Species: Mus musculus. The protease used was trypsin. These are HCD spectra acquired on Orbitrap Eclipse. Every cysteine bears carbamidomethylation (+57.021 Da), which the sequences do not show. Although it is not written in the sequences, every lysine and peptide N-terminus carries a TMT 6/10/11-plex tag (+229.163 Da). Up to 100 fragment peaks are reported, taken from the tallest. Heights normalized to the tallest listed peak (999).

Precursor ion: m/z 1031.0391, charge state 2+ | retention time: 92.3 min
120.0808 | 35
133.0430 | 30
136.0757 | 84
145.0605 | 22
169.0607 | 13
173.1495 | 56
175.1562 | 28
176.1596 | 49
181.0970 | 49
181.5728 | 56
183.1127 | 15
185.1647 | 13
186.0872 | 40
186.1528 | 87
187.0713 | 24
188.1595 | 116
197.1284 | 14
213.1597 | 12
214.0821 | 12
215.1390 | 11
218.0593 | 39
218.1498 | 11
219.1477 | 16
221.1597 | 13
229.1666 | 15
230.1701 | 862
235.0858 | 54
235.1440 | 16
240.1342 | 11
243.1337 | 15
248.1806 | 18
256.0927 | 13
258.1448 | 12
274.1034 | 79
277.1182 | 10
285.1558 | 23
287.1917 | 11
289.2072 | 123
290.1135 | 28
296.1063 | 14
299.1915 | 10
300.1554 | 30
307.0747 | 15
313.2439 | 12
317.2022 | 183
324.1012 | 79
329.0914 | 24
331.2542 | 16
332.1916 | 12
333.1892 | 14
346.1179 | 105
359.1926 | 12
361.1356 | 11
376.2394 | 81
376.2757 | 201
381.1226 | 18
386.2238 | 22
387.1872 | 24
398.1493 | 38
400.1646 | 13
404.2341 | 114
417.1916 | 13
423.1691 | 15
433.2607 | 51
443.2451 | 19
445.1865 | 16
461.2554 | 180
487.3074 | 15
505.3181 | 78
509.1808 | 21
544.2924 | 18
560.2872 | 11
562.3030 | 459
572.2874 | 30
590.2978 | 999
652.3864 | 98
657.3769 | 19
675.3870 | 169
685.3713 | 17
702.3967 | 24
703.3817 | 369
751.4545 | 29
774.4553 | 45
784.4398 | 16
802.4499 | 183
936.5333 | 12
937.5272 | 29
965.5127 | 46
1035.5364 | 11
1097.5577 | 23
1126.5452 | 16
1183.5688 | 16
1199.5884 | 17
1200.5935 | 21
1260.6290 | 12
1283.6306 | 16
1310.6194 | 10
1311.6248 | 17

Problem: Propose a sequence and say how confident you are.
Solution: {"SSGEIVYCGQVFEK": "99%"}

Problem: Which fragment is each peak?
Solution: y1 (376.2757), y2 (505.3181), y3 (652.3864), y4 (751.4545), y6 (936.5333), b1 (317.2022), b2 (404.2341), b3 (461.2554), b4 (590.2978), b5 (703.3817), b6 (802.4499), b7 (965.5127), b10 (1310.6194), y2-H2O (487.3074), b2-H2O (386.2238), b3-H2O (443.2451), b4-H2O (572.2874), b5-H2O (685.3713), b6-H2O (784.4398), a1 (289.2072), a2 (376.2394), a3 (433.2607), a4 (562.3030), a5 (675.3870), a6 (774.4553), internal SG (145.0605), internal GE-H2O (169.0607), internal IV-CO (185.1647), internal GQ (186.0872), internal GE (187.0713), internal IV (213.1597), internal EI-CO (215.1390), internal CG (218.0593), internal EI (243.1337), internal SGE-H2O (256.0927), internal SGE (274.1034), internal FE (277.1182), internal GQV (285.1558), internal YC-CO (296.1063), internal GEI (300.1554), internal YC (324.1012), internal CGQ (346.1179), internal YCG (381.1226), internal SGEI (387.1872), internal VYC (423.1691), internal CGQV (445.1865), internal YCGQ (509.1808), imm. F (120.0808), imm. C(cam) (133.0430), imm. Y (136.0757), intact tag (230.1701)

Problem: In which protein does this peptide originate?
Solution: Large ribosomal subunit protein eL20 (Rpl18a, P62717), residues 57 to 70.

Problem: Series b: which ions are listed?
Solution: b1, b2, b3, b4, b5, b6, b7 and b10.

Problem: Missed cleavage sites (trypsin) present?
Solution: It has none.